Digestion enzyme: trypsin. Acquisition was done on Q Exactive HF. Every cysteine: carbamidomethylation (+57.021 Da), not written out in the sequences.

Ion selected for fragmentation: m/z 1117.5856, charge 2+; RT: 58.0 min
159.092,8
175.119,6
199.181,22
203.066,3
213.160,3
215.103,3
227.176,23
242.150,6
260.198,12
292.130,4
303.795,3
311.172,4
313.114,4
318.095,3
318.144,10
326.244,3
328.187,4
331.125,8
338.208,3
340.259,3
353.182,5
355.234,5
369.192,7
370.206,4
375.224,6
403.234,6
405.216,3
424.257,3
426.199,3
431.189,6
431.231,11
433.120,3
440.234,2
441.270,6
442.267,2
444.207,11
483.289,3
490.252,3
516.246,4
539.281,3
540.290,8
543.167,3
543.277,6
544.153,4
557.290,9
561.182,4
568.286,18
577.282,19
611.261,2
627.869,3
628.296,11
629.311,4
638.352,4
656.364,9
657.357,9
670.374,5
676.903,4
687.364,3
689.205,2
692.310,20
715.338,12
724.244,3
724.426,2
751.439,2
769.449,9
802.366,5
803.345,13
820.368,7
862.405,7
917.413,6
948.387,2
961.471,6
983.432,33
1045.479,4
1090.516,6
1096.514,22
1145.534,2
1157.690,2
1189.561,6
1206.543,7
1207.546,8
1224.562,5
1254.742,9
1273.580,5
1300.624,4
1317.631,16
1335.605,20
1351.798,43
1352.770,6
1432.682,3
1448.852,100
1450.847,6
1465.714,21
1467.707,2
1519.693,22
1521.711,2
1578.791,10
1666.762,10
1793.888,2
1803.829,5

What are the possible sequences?
LLVDSQLLQQLYQDSDDLK
Confidence: near certain, 99%

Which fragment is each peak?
{"260.20": "y2", "375.22": "y3", "490.25": "y4", "577.28": "y5", "692.31": "y6", "820.37": "y7", "983.43": "y8", "1096.51": "y9", "1224.56": "y10", "1465.71": "y12", "1578.79": "y13", "1793.89": "y15", "227.18": "b2", "326.24": "b3", "441.27": "b4", "656.36": "b6", "769.45": "b7", "802.37": "y7-H2O", "803.35": "y7-NH3", "1207.55": "y10-NH3", "1335.61": "y11-NH3", "638.35": "b6-H2O", "751.44": "b7-H2O", "199.18": "a2", "313.11": "internal-DSQ-H2O", "318.10": "internal-DSD", "328.19": "internal-LVD", "331.13": "internal-DSQ", "355.23": "internal-QLL", "370.21": "internal-LQQ", "405.22": "internal-QLY", "433.12": "internal-DSDD", "442.27": "internal-SQLL", "444.21": "internal-DSQL", "483.29": "internal-QLLQ"}

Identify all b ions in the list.
b2, b3, b4, b6 and b7.

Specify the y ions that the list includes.
y2, y3, y4, y5, y6, y7, y8, y9, y10, y12, y13 and y15.

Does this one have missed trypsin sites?
No site was missed.

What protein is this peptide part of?
Spectrin alpha chain, erythrocytic 1 (Spta1, P08032), residues 575 to 593.